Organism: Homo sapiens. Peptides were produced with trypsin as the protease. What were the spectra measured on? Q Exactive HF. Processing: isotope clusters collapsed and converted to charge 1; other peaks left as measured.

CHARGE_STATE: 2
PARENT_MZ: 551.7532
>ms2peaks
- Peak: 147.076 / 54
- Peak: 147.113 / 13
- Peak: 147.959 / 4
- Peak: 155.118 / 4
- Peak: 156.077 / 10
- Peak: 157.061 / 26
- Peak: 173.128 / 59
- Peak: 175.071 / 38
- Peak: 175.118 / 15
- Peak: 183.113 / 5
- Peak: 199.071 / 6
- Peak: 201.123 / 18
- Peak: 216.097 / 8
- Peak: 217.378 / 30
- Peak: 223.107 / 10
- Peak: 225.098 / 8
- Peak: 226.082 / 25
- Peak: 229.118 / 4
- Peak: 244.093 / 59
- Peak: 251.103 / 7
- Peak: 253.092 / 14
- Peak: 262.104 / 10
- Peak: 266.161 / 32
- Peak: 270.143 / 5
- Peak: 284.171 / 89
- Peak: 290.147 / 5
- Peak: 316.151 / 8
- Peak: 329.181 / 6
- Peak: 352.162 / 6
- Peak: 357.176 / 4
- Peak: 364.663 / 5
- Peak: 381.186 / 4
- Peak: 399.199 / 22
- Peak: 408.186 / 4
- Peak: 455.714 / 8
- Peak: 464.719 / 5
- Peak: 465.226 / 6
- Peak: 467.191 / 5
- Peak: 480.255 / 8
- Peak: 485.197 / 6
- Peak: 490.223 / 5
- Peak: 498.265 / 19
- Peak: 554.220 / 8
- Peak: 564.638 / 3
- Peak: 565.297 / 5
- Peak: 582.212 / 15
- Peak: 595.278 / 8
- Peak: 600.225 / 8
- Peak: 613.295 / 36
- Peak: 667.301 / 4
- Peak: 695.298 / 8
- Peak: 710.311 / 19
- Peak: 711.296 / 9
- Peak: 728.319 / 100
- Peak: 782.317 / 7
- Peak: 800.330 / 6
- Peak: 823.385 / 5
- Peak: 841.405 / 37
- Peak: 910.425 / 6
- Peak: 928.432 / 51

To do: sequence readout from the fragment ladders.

The uncharged mass of the precursor at m/z 551.7532 (2+) is 1101.492 Da.

Series: y; read from: C-terminus; start: water plus a proton (19.018):
y1 147.113: +128.095 = K
y2 284.171: +137.058 = H
y3 399.199: +115.028 = D
y4 498.265: +99.066 = V
y5 613.295: +115.030 = D
y6 728.319: +115.024 = D
y7 841.405: +113.086 = L/I
y8 928.432: +87.027 = S
The gap from the last y ion to the whole peptide (MH+) is 174.07, which corresponds to possibly S + S

b ions read from the N-terminal end; the starting point is a proton (1.007):
b2 175.071: +174.064 = a gap, perhaps A + C, or S + S
b3 262.104: +87.033 = S

From these steps alone: <174.064>SLDDVDHK. Leu and Ile weigh the same, so both are written L.

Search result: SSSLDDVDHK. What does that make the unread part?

174.064: SS, 174.064 by calculation
Whole peptide: calculated 1101.494 Da, measured 1101.492.

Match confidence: near certain, 99%
Ions assigned: 147.113 y1+ +K | 284.171 y2+ +H | 399.199 y3+ +D | 498.265 y4+ +V | 613.295 y5+ +D | 728.319 y6+ +D | 364.663 y6++ | 841.405 y7+ +L | 928.432 y8+ +S | 464.719 y8++ | 175.071 b2+ +SS | 262.104 b3+ +S | 266.161 y2-H2O+ | 381.186 y3-H2O+ | 480.255 y4-H2O+ | 595.278 y5-H2O+ | 710.311 y6-H2O+ | 711.296 y6-NH3+ | 910.425 y8-H2O+ | 455.714 y8-H2O++ | 157.061 b2-H2O+ | 244.093 b3-H2O+ | 357.176 b4-H2O+ | 147.076 a2+ | 173.128 SL-CO internal | 183.113 SL-H2O internal | 201.123 SL internal | 225.098 DH-CO internal | 229.118 LD internal | 253.092 DH internal | 316.151 SLD internal | 352.162 VDH internal | 467.191 DVDH internal